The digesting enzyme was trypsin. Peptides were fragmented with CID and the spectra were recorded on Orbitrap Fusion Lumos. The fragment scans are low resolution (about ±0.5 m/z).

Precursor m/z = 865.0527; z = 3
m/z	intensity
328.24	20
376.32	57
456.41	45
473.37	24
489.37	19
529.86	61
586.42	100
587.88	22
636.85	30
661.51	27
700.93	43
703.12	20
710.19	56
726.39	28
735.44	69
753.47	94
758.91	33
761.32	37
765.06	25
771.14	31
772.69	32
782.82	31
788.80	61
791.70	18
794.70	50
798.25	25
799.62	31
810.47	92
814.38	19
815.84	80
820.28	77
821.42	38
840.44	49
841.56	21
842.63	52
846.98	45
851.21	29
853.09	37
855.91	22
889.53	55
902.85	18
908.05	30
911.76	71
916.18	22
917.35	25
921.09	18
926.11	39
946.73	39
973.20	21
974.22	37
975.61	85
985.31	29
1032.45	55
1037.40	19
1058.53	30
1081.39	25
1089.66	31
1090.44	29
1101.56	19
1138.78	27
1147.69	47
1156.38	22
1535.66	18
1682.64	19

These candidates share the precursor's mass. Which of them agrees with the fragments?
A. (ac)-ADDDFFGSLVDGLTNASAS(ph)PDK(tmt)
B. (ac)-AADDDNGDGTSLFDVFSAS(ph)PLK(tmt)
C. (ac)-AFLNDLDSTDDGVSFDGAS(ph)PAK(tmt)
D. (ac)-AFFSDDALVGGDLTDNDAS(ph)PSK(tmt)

B fits best. The counts of b and y ions that match are 5 for A, 22 for B, 3 for C and 4 for D.

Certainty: 99%
Ions assigned: y4-H3PO4++ 328.24; y1 376.32; y6++ 456.41; y2 489.37; y7++ or b5 529.86; y3 586.42; b12++ or y9-H3PO4++ 587.88; y9++ 636.85; b13++ or y10-H3PO4++ 661.51; y5-H3PO4 726.39; y4 753.47; b8-H2O 798.25; y12++ 810.47; y14-H3PO4++ 840.44; y14++ 889.53; b18++ 921.09; y15++ 946.73; b10 974.22; y16++ 975.61; y17++ 1032.45; y7 1058.53; y19++ 1147.69; b12-H2O or y20-H3PO4++ 1156.38; b15 1535.66; b16 1682.64